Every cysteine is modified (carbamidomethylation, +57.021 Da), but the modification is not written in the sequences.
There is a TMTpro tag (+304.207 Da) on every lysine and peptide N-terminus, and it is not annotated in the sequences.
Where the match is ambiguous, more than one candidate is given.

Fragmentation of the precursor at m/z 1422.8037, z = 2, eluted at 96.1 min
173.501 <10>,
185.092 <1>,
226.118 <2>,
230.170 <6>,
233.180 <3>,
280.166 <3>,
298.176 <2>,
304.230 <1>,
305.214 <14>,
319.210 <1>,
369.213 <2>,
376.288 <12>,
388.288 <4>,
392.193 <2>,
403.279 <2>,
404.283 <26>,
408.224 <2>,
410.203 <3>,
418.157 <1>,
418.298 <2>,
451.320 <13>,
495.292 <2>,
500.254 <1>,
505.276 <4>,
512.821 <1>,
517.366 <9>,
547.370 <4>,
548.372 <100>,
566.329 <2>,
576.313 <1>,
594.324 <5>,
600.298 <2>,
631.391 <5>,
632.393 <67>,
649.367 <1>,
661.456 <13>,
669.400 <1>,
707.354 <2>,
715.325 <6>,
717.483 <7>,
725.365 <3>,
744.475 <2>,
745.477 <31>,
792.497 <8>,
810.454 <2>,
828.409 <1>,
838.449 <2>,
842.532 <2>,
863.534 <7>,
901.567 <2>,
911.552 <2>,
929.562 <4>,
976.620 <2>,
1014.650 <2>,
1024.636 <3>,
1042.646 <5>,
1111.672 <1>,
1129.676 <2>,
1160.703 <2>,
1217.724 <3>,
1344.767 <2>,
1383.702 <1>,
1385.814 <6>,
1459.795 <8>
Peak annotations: {"y1+ +K": 451.320, "y2+ +P": 548.372, "y3+ +L": 661.456, "y4+ +M": 792.497, "y5+ +A": 863.534, "y6+ +L": 976.620, "y8+ +PS": 1160.703, "y9+ +G": 1217.724, "y11+ +PA": 1385.814, "b1+ +V": 404.283, "b2+ +L": 517.366, "b3+ +D": 632.393, "b4+ +L": 745.477, "b5+ +P": 842.532, "b6+ +S": 929.562, "b7+ +L": 1042.646, "b8+ +S": 1129.676, "b10+ +SQ": 1344.767, "b11+ +D": 1459.795, "b6-H2O+": 911.552, "b7-H2O+": 1024.636, "b8-H2O+": 1111.672, "a1+": 376.288, "a4+": 717.483, "a6+": 901.567, "a7+": 1014.650, "internal PS": 185.092, "internal PAG": 226.118, "internal LPS-H2O": 280.166, "internal LPS": 298.176, "internal PSLA": 369.213, "internal PAGPS": 410.203, "internal SSQD": 418.157, "internal PSLAM": 500.254, "internal PSLSSQ": 600.298, "whole tag": 305.214}
Best candidate: VLDLPSLSSQDPAGPSLAMLPK, very high, 99%
Monoisotopic mass: 2843.5964 Da
Share of listed intensity explained: 82%
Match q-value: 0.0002
Source protein: Inter alpha-trypsin inhibitor, heavy chain 4 (Itih4, F7EYF5)
Taxon: Rattus norvegicus

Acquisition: Organism of origin: Rattus norvegicus. The proteins underwent trypsin digestion. Spectra were acquired by HCD fragmentation; the instrument was Orbitrap Fusion.